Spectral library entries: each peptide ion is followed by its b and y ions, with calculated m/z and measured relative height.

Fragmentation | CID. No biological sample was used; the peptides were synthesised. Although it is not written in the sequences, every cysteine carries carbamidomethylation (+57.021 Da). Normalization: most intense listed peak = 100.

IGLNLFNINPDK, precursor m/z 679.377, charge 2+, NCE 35
262.1397 | 4 "y2"; 284.1969 | 3 "b3"; 359.1925 | 66 "y3"; 398.2398 | 14 "b4"; 424.2191 | 1 "y7++"; 473.2354 | 20 "y4"
480.7611 | 1 "y8++"; 511.3239 | 13 "b5"; 537.7825 | 3 "y9++"; 586.3195 | 18 "y5"; 594.3246 | 15 "y10++"; 658.3923 | 10 "b6"
700.3624 | 30 "y6"; 772.4352 | 6 "b7"; 847.4308 | 100 "y7"; 885.5193 | 9 "b8"; 960.5149 | 25 "y8"; 999.5622 | 49 "b9"
1074.5579 | 26 "y9"; 1096.6150 | 1 "b10"; 1187.6418 | 2 "y10"; 1211.6418 | 8 "b11"; 1244.6633 | 5 "y11"

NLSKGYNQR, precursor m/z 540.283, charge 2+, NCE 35
175.1190 | 4 "y1"; 222.1343 | 1 "b4++"; 228.1343 | 21 "b2"; 250.6450 | 1 "b5++"; 303.1775 | 3 "y2"; 315.1663 | 8 "b3"
319.1562 | 1 "y5++"; 332.1767 | 1 "b6++"; 383.2037 | 13 "y6++"; 389.1981 | 1 "b7++"; 417.2205 | 13 "y3"; 426.7198 | 63 "y7++"
443.2613 | 3 "b4"; 483.2618 | 21 "y8++"; 500.2827 | 7 "b5"; 580.2838 | 12 "y4"; 637.3052 | 100 "y5"; 663.3461 | 4 "b6"
765.4002 | 28 "y6"; 777.3890 | 2 "b7"; 852.4323 | 58 "y7"; 905.4476 | 2 "b8"; 965.5163 | 1 "y8"

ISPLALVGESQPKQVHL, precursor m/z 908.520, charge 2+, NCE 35
269.1608 | 6 "y2"; 298.1761 | 2 "b3"; 368.2292 | 4 "y3"; 411.2602 | 3 "b4"; 482.2973 | 18 "b5"; 496.2878 | 4 "y4"
533.2880 | 1 "y9++"; 595.3813 | 18 "b6"; 611.3329 | 2 "y11++"; 624.3828 | 4 "y5"; 660.8797 | 2 "b13++"; 694.4498 | 28 "b7"
703.3936 | 16 "y13++"; 721.4355 | 75 "y6"; 724.9090 | 4 "b14++"; 751.4713 | 9 "b8"; 774.4432 | 2 "b15++"; 808.4620 | 100 "y15++"
842.9727 | 96 "b16++"; 849.4941 | 6 "y7"; 851.9780 | 46 "y16++"; 880.5139 | 21 "b9"; 936.5261 | 25 "y8"; 967.5459 | 6 "b10"
1065.5687 | 13 "y9"; 1095.6045 | 18 "b11"; 1122.5902 | 97 "y10"; 1192.6572 | 1 "b12"; 1221.6586 | 38 "y11"; 1320.7522 | 3 "b13"
1334.7427 | 15 "y12"; 1405.7798 | 8 "y13"; 1448.8108 | 6 "b14"; 1518.8639 | 2 "y14"; 1547.8792 | 29 "b15"; 1615.9166 | 1 "y15"

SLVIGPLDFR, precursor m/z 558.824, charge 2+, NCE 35
175.1190 | 1 "y1"; 201.1234 | 16 "b2"; 300.1918 | 51 "b3"; 322.1874 | 3 "y2"; 324.1792 | 1 "y5++"; 409.2320 | 9 "y7++"
413.2758 | 32 "b4"; 437.2143 | 3 "y3"; 458.7662 | 45 "y8++"; 470.2973 | 33 "b5"; 515.3082 | 1 "y9++"; 550.2984 | 4 "y4"
567.3501 | 1 "b6"; 647.3511 | 59 "y5"; 680.4341 | 1 "b7"; 704.3726 | 100 "y6"; 795.4611 | 3 "b8"; 817.4567 | 62 "y7"
916.5251 | 13 "y8"; 942.5295 | 1 "b9"

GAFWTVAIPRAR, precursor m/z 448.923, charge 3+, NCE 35
129.0659 | 1 "b2"; 175.1190 | 1 "y1"; 246.1561 | 1 "y2"; 250.1586 | 3 "y4++"; 276.1343 | 17 "b3"; 306.7007 | 33 "y5++"
342.2192 | 12 "y6++"; 391.7534 | 23 "y7++"; 442.2773 | 62 "y8++"; 462.2136 | 11 "b4"; 499.3099 | 1 "y4"; 535.3169 | 100 "y9++"
550.3060 | 6 "b10++"; 563.2612 | 5 "b5"; 585.8246 | 1 "b11++"; 608.8511 | 87 "y10++"; 612.3940 | 1 "y5"; 644.3697 | 2 "y11++"
662.3297 | 3 "b6"; 683.4311 | 1 "y6"; 733.3668 | 7 "b7"; 782.4995 | 1 "y7"; 846.4509 | 1 "b8"

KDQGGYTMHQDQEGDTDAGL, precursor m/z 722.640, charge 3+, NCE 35
244.1292 | 1 "b2"; 260.1605 | 2 "y3"; 325.1506 | 1 "b6++"; 372.1878 | 1 "b3"; 375.1874 | 2 "y4"; 375.6745 | 1 "b7++"
429.2092 | 1 "b4"; 441.1947 | 1 "b8++"; 476.2351 | 3 "y5"; 486.2307 | 1 "b5"; 509.7242 | 2 "b9++"; 573.7535 | 2 "b10++"
591.2620 | 1 "y6"; 631.2670 | 5 "b11++"; 643.2682 | 6 "y12++"; 648.2835 | 7 "y7"; 649.2940 | 4 "b6"; 695.2962 | 12 "b12++"
708.7885 | 1 "y13++"; 759.8175 | 17 "b13++"; 777.3261 | 3 "y8"; 788.3282 | 4 "b14++"; 840.8439 | 1 "y15++"; 845.8417 | 21 "b15++"
881.3822 | 1 "b8"; 896.3656 | 14 "b16++"; 897.8654 | 3 "y17++"; 905.3847 | 1 "y9"; 953.8790 | 41 "b17++"; 961.8947 | 3 "y18++"
989.3976 | 100 "b18++"; 1017.9083 | 77 "b19++"; 1018.4411 | 77 "b9"; 1020.4116 | 3 "y10"; 1146.4996 | 1 "b10"; 1148.4702 | 1 "y11"
1261.5266 | 1 "b11"

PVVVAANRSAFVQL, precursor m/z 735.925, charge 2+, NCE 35
260.1605 | 12 "y2"; 296.1969 | 6 "b3"; 359.2289 | 10 "y3"; 395.2653 | 7 "b4"; 404.2454 | 1 "b8++"; 466.3024 | 6 "b5"
467.7589 | 1 "y8++"; 483.2800 | 4 "b10++"; 503.2774 | 1 "y9++"; 506.2973 | 10 "y4"; 537.3395 | 7 "b6"; 538.7960 | 2 "y10++"
556.8142 | 43 "b11++"; 577.3344 | 5 "y5"; 588.3302 | 3 "y11++"; 606.3484 | 58 "b12++"; 651.3824 | 4 "b7"; 664.3665 | 5 "y6"
670.3777 | 100 "b13++"; 687.3986 | 3 "y13++"; 807.4835 | 12 "b8"; 820.4676 | 8 "y7"; 894.5156 | 11 "b9"; 934.5105 | 12 "y8"
965.5527 | 35 "b10"; 1005.5476 | 11 "y9"; 1076.5847 | 11 "y10"; 1112.6211 | 45 "b11"; 1175.6531 | 6 "y11"; 1211.6896 | 88 "b12"
1274.7216 | 4 "y12"; 1339.7480 | 1 "b13"; 1373.7899 | 1 "y13"

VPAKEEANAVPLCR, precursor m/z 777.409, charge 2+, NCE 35
268.1656 | 2 "b3"; 335.1496 | 1 "y2"; 363.1951 | 1 "b7++"; 396.2605 | 4 "b4"; 415.2211 | 1 "y7++"; 420.2165 | 1 "b8++"
448.2337 | 1 "y3"; 455.7351 | 1 "b9++"; 505.2693 | 1 "b10++"; 515.2609 | 7 "y9++"; 525.3031 | 4 "b5"; 545.2864 | 100 "y4"
610.3377 | 1 "b12++"; 644.3549 | 29 "y5"; 654.3457 | 12 "b6"; 679.3483 | 5 "y12++"; 690.3530 | 2 "b13++"; 715.3920 | 11 "y6"
725.3828 | 9 "b7"; 727.8746 | 27 "y13++"; 829.4349 | 13 "y7"; 839.4258 | 5 "b8"; 900.4720 | 15 "y8"; 910.4629 | 13 "b9"
1009.5313 | 63 "b10"; 1029.5146 | 16 "y9"; 1106.5841 | 1 "b11"; 1158.5571 | 16 "y10"; 1219.6681 | 1 "b12"; 1286.6521 | 3 "y11"
1357.6892 | 3 "y12"; 1379.6987 | 2 "b13"; 1454.7421 | 1 "y13"

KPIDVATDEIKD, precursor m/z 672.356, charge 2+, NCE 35
226.1550 | 4 "b2"; 262.1397 | 16 "y2"; 339.2391 | 4 "b3"; 360.6742 | 1 "y6++"; 375.2238 | 17 "y3"; 396.1927 | 1 "y7++"
454.2660 | 11 "b4"; 485.2480 | 2 "b9++"; 503.2404 | 1 "y9++"; 504.2664 | 10 "y4"; 541.7900 | 2 "b10++"; 553.3344 | 10 "b5"
559.7824 | 1 "y10++"; 605.8375 | 9 "b11++"; 608.3088 | 19 "y11++"; 619.2933 | 3 "y5"; 624.3715 | 5 "b6"; 720.3410 | 6 "y6"
725.4192 | 4 "b7"; 791.3781 | 14 "y7"; 840.4462 | 25 "b8"; 890.4465 | 17 "y8"; 969.4888 | 47 "b9"; 1005.4735 | 19 "y9"
1082.5729 | 100 "b10"; 1118.5576 | 12 "y10"; 1210.6677 | 1 "b11"; 1215.6104 | 26 "y11"

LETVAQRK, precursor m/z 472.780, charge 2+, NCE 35
147.1128 | 4 "y1"; 243.1339 | 30 "b2"; 251.6584 | 2 "y4++"; 301.1927 | 2 "y5++"; 303.2139 | 10 "y2"; 344.1816 | 22 "b3"
351.7165 | 100 "y6++"; 416.2378 | 35 "y7++"; 431.2725 | 22 "y3"; 443.2500 | 13 "b4"; 502.3096 | 58 "y4"; 514.2871 | 3 "b5"
601.3780 | 29 "y5"; 642.3457 | 4 "b6"; 702.4257 | 80 "y6"; 798.4468 | 10 "b7"; 831.4683 | 5 "y7"

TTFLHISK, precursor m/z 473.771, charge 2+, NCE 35
147.1128 | 3 "y1"; 203.1026 | 20 "b2"; 234.1448 | 8 "y2"; 242.6475 | 1 "y4++"; 299.1896 | 1 "y5++"; 347.2289 | 9 "y3"
350.1711 | 5 "b3"; 357.2027 | 1 "b6++"; 372.7238 | 40 "y6++"; 423.2476 | 16 "y7++"; 463.2551 | 2 "b4"; 484.2878 | 20 "y4"
597.3719 | 29 "y5"; 600.3140 | 6 "b5"; 713.3981 | 13 "b6"; 744.4403 | 100 "y6"; 800.4301 | 8 "b7"; 845.4880 | 3 "y7"

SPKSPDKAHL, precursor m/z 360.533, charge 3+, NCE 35
132.1019 | 17 "y1"; 157.0972 | 10 "b3++"; 185.0921 | 12 "b2"; 200.6132 | 1 "b4++"; 234.6501 | 29 "y4++"; 249.1396 | 3 "b5++"
269.1608 | 3 "y2"; 292.1635 | 1 "y5++"; 306.6530 | 13 "b6++"; 313.1870 | 8 "b3"; 340.1979 | 28 "y3"; 340.6899 | 28 "y6++"
370.7005 | 1 "b7++"; 384.2060 | 13 "y7++"; 400.2191 | 10 "b4"; 406.2191 | 1 "b8++"; 448.2534 | 41 "y8++"; 468.2929 | 13 "y4"
474.7485 | 100 "b9++"; 496.7798 | 42 "y9++"; 497.2718 | 42 "b5"; 583.3198 | 4 "y5"; 612.2988 | 13 "b6"; 680.3726 | 4 "y6"
740.3937 | 1 "b7"; 767.4046 | 4 "y7"; 811.4308 | 1 "b8"